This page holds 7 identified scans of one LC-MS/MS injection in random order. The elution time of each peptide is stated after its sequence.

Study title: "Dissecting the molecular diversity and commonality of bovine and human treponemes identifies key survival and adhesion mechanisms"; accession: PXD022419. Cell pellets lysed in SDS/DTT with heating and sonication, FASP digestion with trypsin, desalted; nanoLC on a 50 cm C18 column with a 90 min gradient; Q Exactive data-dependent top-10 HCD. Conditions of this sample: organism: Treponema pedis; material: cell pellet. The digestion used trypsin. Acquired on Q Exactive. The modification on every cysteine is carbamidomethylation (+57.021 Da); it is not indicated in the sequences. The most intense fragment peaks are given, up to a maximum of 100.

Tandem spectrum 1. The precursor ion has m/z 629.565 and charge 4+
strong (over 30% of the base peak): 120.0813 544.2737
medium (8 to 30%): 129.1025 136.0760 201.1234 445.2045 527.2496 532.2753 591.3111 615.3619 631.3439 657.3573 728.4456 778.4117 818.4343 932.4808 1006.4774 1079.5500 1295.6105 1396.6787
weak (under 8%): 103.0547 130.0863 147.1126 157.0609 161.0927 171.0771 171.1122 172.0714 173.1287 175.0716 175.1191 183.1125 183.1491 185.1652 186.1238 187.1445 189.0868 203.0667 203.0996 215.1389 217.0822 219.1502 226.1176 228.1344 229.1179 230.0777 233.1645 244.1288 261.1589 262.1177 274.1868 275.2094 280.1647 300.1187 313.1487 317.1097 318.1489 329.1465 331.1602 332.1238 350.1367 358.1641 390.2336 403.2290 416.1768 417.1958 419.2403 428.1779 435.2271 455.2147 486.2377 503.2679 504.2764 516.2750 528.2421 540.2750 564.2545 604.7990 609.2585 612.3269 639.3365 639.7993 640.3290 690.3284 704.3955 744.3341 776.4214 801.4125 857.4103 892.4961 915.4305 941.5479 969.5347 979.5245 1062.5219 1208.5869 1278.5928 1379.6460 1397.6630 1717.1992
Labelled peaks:
147.1126: y1 +K
275.2094: y2 +K
390.2336: y3 +D
504.2764: y4 +N
591.3111: y5 +S
704.3955: y6 +L
818.4343: y7 +N
932.4808: y8 +N
1079.5500: y9 +F
540.2750: y9++
1208.5869: y10 +E
604.7990: y10++
1295.6105: y11 +S
1396.6787: y12 +T
331.1602: b3 +KSD
445.2045: b4 +N
544.2737: b5 +V
657.3573: b6 +L
1006.4774: b9 +FSD
129.1025: y1-H2O
130.0863: y1-NH3
244.1288: y4-NH3++
801.4125: y7-NH3
1062.5219: y9-NH3
1278.5928: y11-NH3
639.7993: y11-NH3++
1379.6460: y12-NH3
690.3284: y12-NH3++
313.1487: b3-H2O
428.1779: b4-NH3
527.2496: b5-NH3
639.3365: b6-H2O
640.3290: b6-NH3
516.2750: a5
161.0927: internal TS-CO
171.0771: internal TS-H2O
173.1287: internal LS-CO
175.0716: internal SD-CO
183.1125: internal LS-H2O
187.1445: internal IT-CO
189.0868: internal TS
201.1234: internal LS
203.0667: internal SD
215.1389: internal IT
217.0822: internal SE
228.1344: internal NL
229.1179: internal DI
230.0777: internal DN
233.1645: internal LF-CO
261.1589: internal LF
262.1177: internal FN
317.1097: internal SDN
329.1465: internal DNV
332.1238: internal FSD-H2O
350.1367: internal FSD
416.1768: internal SDNV
417.1958: internal SDIT
120.0813: immonium F
Interpretation: KSDNVLFSDITSEFNNLSNDKK [secure, 99%]
Eluted at 56.5 min

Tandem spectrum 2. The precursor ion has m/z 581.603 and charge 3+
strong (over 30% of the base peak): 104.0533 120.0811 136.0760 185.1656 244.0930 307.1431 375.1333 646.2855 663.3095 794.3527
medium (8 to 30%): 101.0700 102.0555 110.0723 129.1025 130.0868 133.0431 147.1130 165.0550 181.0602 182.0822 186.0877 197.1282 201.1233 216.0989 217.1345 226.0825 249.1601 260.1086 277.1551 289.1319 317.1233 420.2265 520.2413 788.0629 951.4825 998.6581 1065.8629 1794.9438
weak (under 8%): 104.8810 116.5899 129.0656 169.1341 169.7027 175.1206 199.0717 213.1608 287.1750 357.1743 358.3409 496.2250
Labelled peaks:
147.1130: y1 +K
307.1431: y2 +C
420.2265: y3 +I
663.3095: y5 +QD
794.3527: y6 +M
277.1551: b2 +LY
520.2413: b4 +NE
129.1025: y1-H2O
130.0868: y1-NH3
289.1319: y2-H2O
646.2855: y5-NH3
249.1601: a2
186.0877: internal GQ
216.0989: internal NE-CO
226.0825: internal NE-H2O
244.0930: internal NE
260.1086: internal MQ
357.1743: internal QDI
375.1333: internal NEM
101.0700: immonium Q
102.0555: immonium E
104.0533: immonium M
133.0431: immonium C(cam)
136.0760: immonium Y
Interpretation: LYNEMGQLMQDICK [secure, 99%]
Eluted at 59.0 min

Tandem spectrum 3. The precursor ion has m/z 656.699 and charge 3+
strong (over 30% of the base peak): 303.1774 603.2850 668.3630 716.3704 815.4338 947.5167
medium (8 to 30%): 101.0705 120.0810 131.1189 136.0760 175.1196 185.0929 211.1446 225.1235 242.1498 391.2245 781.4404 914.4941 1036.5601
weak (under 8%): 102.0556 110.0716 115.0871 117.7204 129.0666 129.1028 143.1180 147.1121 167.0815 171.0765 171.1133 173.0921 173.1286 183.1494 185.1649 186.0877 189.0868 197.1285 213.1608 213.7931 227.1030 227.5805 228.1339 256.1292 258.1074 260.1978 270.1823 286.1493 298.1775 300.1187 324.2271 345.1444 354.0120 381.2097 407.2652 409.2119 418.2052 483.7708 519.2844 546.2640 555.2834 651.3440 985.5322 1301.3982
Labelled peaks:
175.1196: y1 +R
303.1774: y2 +Q
418.2052: y3 +D
546.2640: y4 +Q
603.2850: y5 +G
716.3704: y6 +L
815.4338: y7 +V
242.1498: b2 +LQ
555.2834: b5 +ESP
668.3630: b6 +L
781.4404: b7 +I
286.1493: y2-NH3
225.1235: b2-NH3
1036.5601: b10-H2O
143.1180: internal AV-CO
167.0815: internal SP-H2O
171.1133: internal AV
173.0921: internal TA
183.1494: internal PL-CO
185.0929: internal SP
185.1649: internal VL-CO
186.0877: internal GQ
211.1446: internal PL
213.1608: internal VL
258.1074: internal QE
270.1823: internal AVV
298.1775: internal SPL
324.2271: internal PLI
101.0705: immonium Q
102.0556: immonium E
Interpretation: LQESPLITTAVVLGQDQR [secure, 99%]
Eluted at 58.3 min

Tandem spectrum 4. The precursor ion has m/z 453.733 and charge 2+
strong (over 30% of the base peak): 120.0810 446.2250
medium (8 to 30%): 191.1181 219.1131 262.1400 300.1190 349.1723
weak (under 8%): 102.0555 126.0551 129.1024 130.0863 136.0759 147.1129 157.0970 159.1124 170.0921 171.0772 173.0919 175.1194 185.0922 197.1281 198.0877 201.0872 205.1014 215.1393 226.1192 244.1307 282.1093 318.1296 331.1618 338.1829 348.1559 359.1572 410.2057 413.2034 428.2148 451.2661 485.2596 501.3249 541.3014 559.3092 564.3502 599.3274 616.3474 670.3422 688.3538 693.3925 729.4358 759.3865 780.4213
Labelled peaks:
147.1129: y1 +K
262.1400: y2 +D
349.1723: y3 +S
446.2250: y4 +P
559.3092: y5 +L
688.3538: y6 +E
759.3865: y7 +A
219.1131: b2 +FA
348.1559: b3 +E
129.1024: y1-H2O
130.0863: y1-NH3
244.1307: y2-H2O
331.1618: y3-H2O
428.2148: y4-H2O
541.3014: y5-H2O
670.3422: y6-H2O
191.1181: a2
157.0970: internal PS-CO
173.0919: internal AE-CO
185.0922: internal PS
201.0872: internal AE
282.1093: internal PSD-H2O
300.1190: internal PSD
413.2034: internal LPSD
102.0555: immonium E
120.0810: immonium F
Interpretation: FAELPSDK [secure, 99%]
Eluted at 29.5 min

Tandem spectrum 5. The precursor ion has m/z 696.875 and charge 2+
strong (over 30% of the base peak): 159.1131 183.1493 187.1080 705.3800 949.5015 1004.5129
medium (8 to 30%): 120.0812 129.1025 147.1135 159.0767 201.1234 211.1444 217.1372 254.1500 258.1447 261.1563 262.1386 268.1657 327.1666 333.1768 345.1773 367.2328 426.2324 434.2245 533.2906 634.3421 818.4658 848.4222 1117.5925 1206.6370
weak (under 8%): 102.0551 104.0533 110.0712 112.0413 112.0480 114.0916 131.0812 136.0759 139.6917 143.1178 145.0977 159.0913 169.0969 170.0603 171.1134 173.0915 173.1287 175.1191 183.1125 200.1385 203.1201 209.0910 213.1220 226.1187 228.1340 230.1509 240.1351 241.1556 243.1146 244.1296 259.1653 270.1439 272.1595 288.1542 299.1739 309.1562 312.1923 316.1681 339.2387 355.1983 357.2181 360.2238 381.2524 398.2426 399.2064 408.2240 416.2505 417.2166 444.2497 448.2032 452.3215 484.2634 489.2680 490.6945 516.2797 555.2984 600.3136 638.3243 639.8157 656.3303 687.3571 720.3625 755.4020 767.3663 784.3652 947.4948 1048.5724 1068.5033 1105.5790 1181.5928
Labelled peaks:
147.1135: y1 +K
262.1386: y2 +D
333.1768: y3 +A
434.2245: y4 +T
533.2906: y5 +V
634.3421: y6 +T
705.3800: y7 +A
818.4658: y8 +L
949.5015: y9 +M
1048.5724: y10 +V
1105.5790: y11 +G
1206.6370: y12 +T
187.1080: b2 +SV
288.1542: b3 +T
345.1773: b4 +G
444.2497: b5 +V
129.1025: y1-H2O
244.1296: y2-H2O
687.3571: y7-H2O
516.2797: y10-NH3++
169.0969: b2-H2O
270.1439: b3-H2O
327.1666: b4-H2O
426.2324: b5-H2O
159.1131: a2
416.2505: a5
131.0812: internal TG-CO
145.0977: internal AT-CO
159.0767: internal TG
173.0915: internal AT
173.1287: internal VT-CO
183.1125: internal VT-H2O
201.1234: internal VT
240.1351: internal VTG-H2O
254.1500: internal ATV-H2O
258.1447: internal VTG
272.1595: internal ATV
316.1681: internal MLA
417.2166: internal MLAT
104.0533: immonium M
Interpretation: SVTGVMLATVTADK [secure, 99%]
Eluted at 50.0 min

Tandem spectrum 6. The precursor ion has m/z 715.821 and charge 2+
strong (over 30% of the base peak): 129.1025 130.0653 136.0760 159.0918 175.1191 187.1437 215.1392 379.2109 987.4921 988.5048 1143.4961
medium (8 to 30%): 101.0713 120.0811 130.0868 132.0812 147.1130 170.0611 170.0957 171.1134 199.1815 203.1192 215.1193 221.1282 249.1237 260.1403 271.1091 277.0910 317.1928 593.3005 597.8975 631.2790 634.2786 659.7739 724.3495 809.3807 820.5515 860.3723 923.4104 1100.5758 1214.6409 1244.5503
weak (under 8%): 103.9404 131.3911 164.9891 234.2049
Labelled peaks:
175.1191: y1 +R
379.2109: y3 +GF
593.3005: y5 +VD
809.3807: y7 +TD
923.4104: y8 +N
1143.4961: y10 +GY
1244.5503: y11 +T
260.1403: a2
120.0811: immonium F
136.0760: immonium Y
159.0918: immonium W
Interpretation: WTGYNTDVDGFR [secure, 99%]
Eluted at 44.1 min

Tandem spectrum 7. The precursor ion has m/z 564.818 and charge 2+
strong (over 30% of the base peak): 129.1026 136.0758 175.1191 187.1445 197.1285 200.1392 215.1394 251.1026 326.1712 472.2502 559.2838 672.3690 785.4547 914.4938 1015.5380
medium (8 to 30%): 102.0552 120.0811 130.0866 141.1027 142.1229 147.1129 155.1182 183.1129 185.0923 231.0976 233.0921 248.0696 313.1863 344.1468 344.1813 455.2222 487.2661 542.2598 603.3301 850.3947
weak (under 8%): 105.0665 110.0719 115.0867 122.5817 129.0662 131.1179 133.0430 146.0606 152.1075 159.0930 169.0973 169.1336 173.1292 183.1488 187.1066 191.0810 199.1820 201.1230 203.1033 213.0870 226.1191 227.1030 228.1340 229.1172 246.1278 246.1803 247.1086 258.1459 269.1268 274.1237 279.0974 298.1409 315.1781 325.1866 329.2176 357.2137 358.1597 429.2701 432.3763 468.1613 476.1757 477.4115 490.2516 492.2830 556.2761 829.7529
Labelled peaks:
175.1191: y1 +R
472.2502: y4 +PAE
559.2838: y5 +S
672.3690: y6 +L
785.4547: y7 +I
914.4938: y8 +E
1015.5380: y9 +T
215.1394: b2 +IT
344.1813: b3 +E
455.2222: y4-NH3
542.2598: y5-NH3
197.1285: b2-H2O
326.1712: b3-H2O
187.1445: a2
141.1027: internal PA-CO
169.0973: internal PA
173.1292: internal LS-CO
183.1129: internal LS-H2O
185.0923: internal SP
201.1230: internal LS
203.1033: internal TE-CO
213.0870: internal TE-H2O
231.0976: internal TE
298.1409: internal PAE
102.0552: immonium E
Interpretation: ITEILSPAER [secure, 99%]
Eluted at 35.6 min